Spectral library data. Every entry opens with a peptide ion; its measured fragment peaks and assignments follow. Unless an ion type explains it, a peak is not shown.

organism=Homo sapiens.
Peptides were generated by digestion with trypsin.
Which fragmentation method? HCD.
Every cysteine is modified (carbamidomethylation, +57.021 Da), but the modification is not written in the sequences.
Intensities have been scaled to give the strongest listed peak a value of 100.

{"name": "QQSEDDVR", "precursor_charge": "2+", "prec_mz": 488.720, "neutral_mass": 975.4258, "x": [72.082, 84.045, 101.071, 102.055, 112.087, 158.092, 175.119, 189.087, 199.071, 217.082, 229.130, 239.114, 240.097, 257.123, 257.160, 274.187, 326.145, 327.129, 332.109, 389.215, 447.135, 455.183, 479.712, 504.241, 570.215, 615.271, 633.284, 685.241, 702.304, 720.315, 831.342, 848.373], "RelativeIntensity": [6, 29, 12, 4, 5, 6, 36, 4, 5, 6, 5, 13, 23, 3, 4, 100, 2, 5, 1, 11, 2, 2, 16, 15, 6, 5, 8, 17, 3, 35, 2, 1], "ann": ["Imm-V", "Imm-E-H2O", "a1", "Imm-E", "Imm-R-NH3", "y1-NH3", "y1", "SE-CO internal", "SE-H2O internal", "SE internal", "a2", "b2-H2O", "b2-NH3", "b2", "y2-NH3", "y2", "b3-H2O", "b3-NH3", "SED internal", "y3", "SEDD internal", "b4-H2O", "precursor-H2O^2+", "y4", "b5-H2O", "y5-H2O", "y5", "b6-H2O", "y6-H2O", "y6", "y7-NH3", "y7"]}
How sure: 99%

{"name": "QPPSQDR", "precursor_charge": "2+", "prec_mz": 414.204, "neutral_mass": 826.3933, "x": [70.066, 84.045, 101.071, 112.087, 157.097, 158.092, 175.119, 185.092, 198.124, 208.108, 209.092, 273.119, 290.145, 293.135, 301.648, 313.151, 350.176, 401.177, 405.198, 418.203, 428.179, 488.209, 505.235, 584.277, 585.267, 602.288, 635.276], "RelativeIntensity": [72, 6, 5, 4, 4, 3, 29, 3, 2, 57, 44, 2, 8, 2, 19, 1, 4, 2, 32, 9, 3, 3, 30, 6, 7, 100, 1], "ann": ["Imm-P", "Imm-Q-NH3", "a1", "Imm-R-NH3", "PS-CO internal", "y1-NH3", "y1", "PS internal", "a2", "b2-H2O", "b2-NH3", "y2-NH3", "y2", "y5-NH3^2+", "y5^2+", "PSQ internal", "y6^2+", "y3-NH3", "precursor-H2O^2+", "y3", "PSQD internal", "y4-NH3", "y4", "y5-H2O", "y5-NH3", "y5", "b6-H2O"]}
How sure: 99%

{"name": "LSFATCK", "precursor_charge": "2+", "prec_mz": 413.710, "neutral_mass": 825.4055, "x": [60.045, 74.061, 84.081, 86.097, 120.081, 129.102, 130.086, 133.043, 147.113, 173.128, 183.112, 201.123, 289.134, 306.145, 307.143, 408.189, 479.229, 626.297, 713.326], "RelativeIntensity": [3, 6, 21, 100, 44, 19, 8, 1, 13, 14, 2, 8, 1, 1, 10, 9, 8, 7, 7], "ann": ["Imm-S", "Imm-T", "Imm-K-NH3", "Imm-L/I", "Imm-F", "y1-H2O", "y1-NH3", "Imm-C(cam)", "y1", "a2", "b2-H2O", "b2", "y2-H2O", "SFA internal", "y2", "y3", "y4", "y5", "y6"]}
How sure: 99%